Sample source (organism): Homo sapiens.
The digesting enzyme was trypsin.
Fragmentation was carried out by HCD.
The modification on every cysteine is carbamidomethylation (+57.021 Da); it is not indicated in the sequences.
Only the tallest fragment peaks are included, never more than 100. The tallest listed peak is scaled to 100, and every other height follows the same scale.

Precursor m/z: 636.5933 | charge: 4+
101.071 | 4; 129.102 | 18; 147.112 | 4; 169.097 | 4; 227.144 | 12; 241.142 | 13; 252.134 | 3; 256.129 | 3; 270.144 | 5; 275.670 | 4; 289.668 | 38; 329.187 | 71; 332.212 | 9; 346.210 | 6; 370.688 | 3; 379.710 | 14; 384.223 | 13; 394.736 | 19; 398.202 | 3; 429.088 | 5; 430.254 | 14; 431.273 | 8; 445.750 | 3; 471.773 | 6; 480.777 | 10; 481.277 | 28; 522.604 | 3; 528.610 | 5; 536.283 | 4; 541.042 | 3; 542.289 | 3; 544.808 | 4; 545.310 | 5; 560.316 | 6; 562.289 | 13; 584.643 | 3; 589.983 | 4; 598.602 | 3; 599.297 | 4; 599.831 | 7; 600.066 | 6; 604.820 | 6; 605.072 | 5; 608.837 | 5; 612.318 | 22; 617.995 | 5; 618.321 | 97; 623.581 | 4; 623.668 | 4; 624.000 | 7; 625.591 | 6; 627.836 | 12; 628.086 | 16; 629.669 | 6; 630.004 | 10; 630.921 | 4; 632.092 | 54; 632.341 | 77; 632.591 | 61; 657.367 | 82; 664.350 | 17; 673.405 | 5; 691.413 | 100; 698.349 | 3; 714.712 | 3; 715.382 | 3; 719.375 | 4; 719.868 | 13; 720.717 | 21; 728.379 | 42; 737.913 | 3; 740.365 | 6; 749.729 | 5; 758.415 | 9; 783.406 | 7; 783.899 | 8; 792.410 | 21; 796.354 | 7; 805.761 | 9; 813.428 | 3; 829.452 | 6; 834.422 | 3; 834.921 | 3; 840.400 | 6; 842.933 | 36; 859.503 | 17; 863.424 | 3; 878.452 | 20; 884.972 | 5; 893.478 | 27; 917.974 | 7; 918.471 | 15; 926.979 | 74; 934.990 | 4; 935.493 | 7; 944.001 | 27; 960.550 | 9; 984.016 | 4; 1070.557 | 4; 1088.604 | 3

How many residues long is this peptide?
24 amino acid residues.

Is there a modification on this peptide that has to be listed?
No modification to report.

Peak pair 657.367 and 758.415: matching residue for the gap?
Spacing 101.048 -> threonine (T), residue mass 101.048.

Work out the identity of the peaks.
y(1) 147.112
y(4) 431.273
y(5) 560.316
y(6) 657.367
y(6)^2 329.187
y(7) 758.415
y(7)^2 379.710
y(10) 1070.557
y(11)^2 599.831
y(12)^2 664.350
y(13)^2 728.379
y(14)^2 792.410
y(14)^3 528.610
y(15)^2 842.933
y(15)^3 562.289
y(16)^2 878.452
y(17)^2 926.979
y(17)^3 618.321
y(20)^3 720.717
y(21)^3 749.729
y(23)^3 805.761
b(4) 384.223
b(5) 481.277
b(5)^2 241.142
b(6)^2 289.668
b(7) 691.413
b(7)^2 346.210
b(8)^2 394.736
b(9) 859.503
b(9)^2 430.254
b(10) 960.550
b(10)^2 480.777
b(11) 1088.604
b(11)^2 544.808
b(12)^2 608.837
b(16)^2 829.452
b(17)^2 893.478
b(18)^2 944.001
b(18)^3 629.669
y(1)-18 129.102
y(13)-18^2 719.375
y(13)-17^2 719.868
y(14)-18^2 783.406
y(14)-17^2 783.899
y(15)-17^2 834.422
y(17)-18^2 917.974
y(17)-17^2 918.471
b(7)-18 673.405
b(10)-18^2 471.773
b(17)-17^2 884.972
b(18)-18^2 934.990
b(18)-17^2 935.493
b(19)-17^2 984.016
p-18^4 632.092
p-17^4 632.341
internal-PA 169.097
internal-PAT-18 252.134
internal-PAS 256.129
internal-PAT 270.144
internal-PATQ 398.202
immonium Q 101.071
b(11)^2 M+1 545.310
b(18)^3 M+1 630.004
p-17^4 M+1 632.591
y(15)-17^2 M+1 834.921

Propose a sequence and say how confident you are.
KPASPPLPATQQEKPSQTPEAGRK
Reliability: 0.99

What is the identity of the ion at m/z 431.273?
m/z 431.273: y(4), the last 4 residues (AGRK), charge 1+.

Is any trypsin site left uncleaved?
It contains 1, located after R23.

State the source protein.
Capping protein-inhibiting regulator of actin dynamics (CRACD, Q6ZU35), residues 1039 to 1062.